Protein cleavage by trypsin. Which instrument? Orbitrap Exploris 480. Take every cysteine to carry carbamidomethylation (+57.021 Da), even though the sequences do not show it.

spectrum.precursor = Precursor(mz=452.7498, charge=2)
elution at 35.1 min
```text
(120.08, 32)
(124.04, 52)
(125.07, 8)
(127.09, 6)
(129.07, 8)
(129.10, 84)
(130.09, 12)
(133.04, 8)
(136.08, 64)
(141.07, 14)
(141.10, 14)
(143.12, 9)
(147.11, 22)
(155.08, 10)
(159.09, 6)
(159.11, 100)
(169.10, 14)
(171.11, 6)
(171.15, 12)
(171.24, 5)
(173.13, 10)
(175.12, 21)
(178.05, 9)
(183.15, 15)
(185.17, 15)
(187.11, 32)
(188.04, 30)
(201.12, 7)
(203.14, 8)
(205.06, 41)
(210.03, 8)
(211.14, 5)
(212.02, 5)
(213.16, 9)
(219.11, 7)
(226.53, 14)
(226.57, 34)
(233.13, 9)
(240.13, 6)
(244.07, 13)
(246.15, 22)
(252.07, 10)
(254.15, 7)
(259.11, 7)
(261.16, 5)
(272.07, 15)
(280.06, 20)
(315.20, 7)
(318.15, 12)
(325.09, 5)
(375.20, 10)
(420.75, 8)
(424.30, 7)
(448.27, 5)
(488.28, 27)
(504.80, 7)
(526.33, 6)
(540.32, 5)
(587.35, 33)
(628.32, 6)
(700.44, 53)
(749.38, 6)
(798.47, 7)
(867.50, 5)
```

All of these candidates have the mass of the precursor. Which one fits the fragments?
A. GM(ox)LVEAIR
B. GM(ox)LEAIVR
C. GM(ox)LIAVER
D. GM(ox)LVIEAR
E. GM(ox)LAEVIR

D, GM(ox)LVIEAR. Compare the matched b and y ions: 6 for A, 5 for B, 5 for C, 8 for D and 5 for E.

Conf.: confident, 99%
Identified fragments: 141.07 b2-CH4SO; 175.12 y1; 205.06 b2; 246.15 y2; 254.15 b3-CH4SO; 318.15 b3; 375.20 y3; 420.75 parent-CH4SO^2; 488.28 y4; 587.35 y5; 700.44 y6